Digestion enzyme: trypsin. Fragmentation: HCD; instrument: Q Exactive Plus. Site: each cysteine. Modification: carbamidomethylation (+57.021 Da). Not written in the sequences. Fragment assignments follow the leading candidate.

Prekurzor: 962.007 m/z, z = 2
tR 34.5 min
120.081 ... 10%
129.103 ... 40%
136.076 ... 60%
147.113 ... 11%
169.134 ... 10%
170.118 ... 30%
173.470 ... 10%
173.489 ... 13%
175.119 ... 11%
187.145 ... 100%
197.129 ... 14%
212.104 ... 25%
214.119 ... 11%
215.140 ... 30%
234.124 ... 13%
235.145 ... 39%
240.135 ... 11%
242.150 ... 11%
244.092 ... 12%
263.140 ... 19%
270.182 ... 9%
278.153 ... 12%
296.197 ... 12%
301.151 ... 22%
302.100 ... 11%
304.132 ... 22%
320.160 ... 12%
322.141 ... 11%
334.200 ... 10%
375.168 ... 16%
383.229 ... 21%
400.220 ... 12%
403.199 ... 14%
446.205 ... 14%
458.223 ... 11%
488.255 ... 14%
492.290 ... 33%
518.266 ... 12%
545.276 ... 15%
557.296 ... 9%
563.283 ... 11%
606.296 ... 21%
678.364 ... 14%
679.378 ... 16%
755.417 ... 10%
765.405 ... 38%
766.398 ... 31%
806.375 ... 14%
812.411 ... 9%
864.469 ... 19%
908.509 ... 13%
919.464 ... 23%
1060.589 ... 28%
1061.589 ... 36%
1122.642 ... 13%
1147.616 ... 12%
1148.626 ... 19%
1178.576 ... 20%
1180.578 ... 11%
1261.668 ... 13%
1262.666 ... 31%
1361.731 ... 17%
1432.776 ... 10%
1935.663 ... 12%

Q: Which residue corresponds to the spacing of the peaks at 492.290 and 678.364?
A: Taking the difference yields 186.074, in agreement with tryptophan (W), residue mass 186.079.

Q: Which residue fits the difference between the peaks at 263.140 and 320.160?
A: Subtraction gives 57.020, which matches the residue mass of glycine (G) (57.021).

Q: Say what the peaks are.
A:
m/z 147.113: y(1)
m/z 278.153: y(2)
m/z 492.290: y(3)
m/z 678.364: y(4)
m/z 765.405: y(5)
m/z 864.469: y(6)
m/z 1060.589: y(8)
m/z 1147.616: y(9)
m/z 1261.668: y(10)
m/z 263.140: b(2)
m/z 320.160: b(3)
m/z 563.283: b(6)
m/z 129.103: y(1)-H2O
m/z 403.199: b(4)-H2O
m/z 545.276: b(6)-H2O
m/z 235.145: a(2)
m/z 242.150: AAV internal
m/z 296.197: PVV internal
m/z 301.151: VNS internal
m/z 304.132: YGT-H2O internal
m/z 322.141: YGT internal
m/z 383.229: SPVV internal
m/z 488.255: SWK(hib) internal
m/z 136.076: imm. Y
m/z 1061.589: y(8) isotope

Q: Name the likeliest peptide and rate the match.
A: {"VYGTAAVNSPVVSWK(hib)MK": 0.90}

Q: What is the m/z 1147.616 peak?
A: The ion y(9) accounts for m/z 1147.616: the last 9 residues (SPVVSWKMK), charge 1+.

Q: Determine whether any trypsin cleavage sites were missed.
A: Zero missed sites.

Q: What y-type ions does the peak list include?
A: y1, y2, y3, y4, y5, y6, y8, y9 and y10.